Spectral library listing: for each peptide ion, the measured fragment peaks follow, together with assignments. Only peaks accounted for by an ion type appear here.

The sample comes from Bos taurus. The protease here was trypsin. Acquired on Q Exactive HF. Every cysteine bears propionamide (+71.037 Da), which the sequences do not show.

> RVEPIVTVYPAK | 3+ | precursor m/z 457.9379
> 102.055[14] <Imm-E>
> 112.086[11] <Imm-R-NH3>
> 120.081[74] <b2-NH3++>
> 129.102[60] <y1-H2O+>
> 130.087[28] <y1-NH3+>
> 136.076[33] <Imm-Y>
> 147.113[44] <y1+>
> 169.098[13] <internal PA>
> 200.138[10] <y2-H2O+>
> 201.123[25] <y2-NH3+>
> 218.150[11] <y2+>
> 261.124[12] <internal YP>
> 297.194[11] <y3-H2O+>
> 315.203[95] <y3+>
> 385.218[55] <b3+>
> 478.267[41] <y4+>
> 482.272[64] <b4+>
> 567.361[60] <a5+>
> 577.339[21] <y5+>
> 595.357[100] <b5+>
> 666.430[20] <a6+>
> 678.383[44] <y6+>
> 694.421[19] <b6+>
> 777.458[17] <y7+>
Confidence: 0.99

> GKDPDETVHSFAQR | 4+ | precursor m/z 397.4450
> 110.072[100] <Imm-H>
> 120.081[42] <Imm-F>
> 173.128[32] <internal TV-CO>
> 175.118[50] <y1+>
> 185.092[12] <internal DP-CO>
> 186.124[34] <b2+>
> 201.123[11] <internal TV>
> 213.087[28] <internal DP>
> 225.099[17] <internal HS>
> 235.108[16] <internal SF>
> 237.135[20] <internal VH>
> 283.140[34] <b3-H2O+>
> 286.153[12] <y2-NH3+>
> 301.151[70] <b3+>
> 303.177[25] <y2+>
> 328.114[18] <internal DPD>
> 364.186[49] <y6-H2O++>
> 373.191[100] <y6++>
> 374.215[43] <y3+>
> 413.716[16] <y7-H2O++>
> 422.725[19] <y7++>
> 464.241[19] <y8-H2O++>
> 473.249[26] <y8++>
> 513.237[24] <b5+>
> 521.283[31] <y4+>
> 528.765[39] <y9-H2O++>
> 537.769[11] <y9++>
> 591.286[11] <y5-NH3+>
> 608.312[92] <y5+>
> 745.370[48] <y6+>
Confidence: 0.99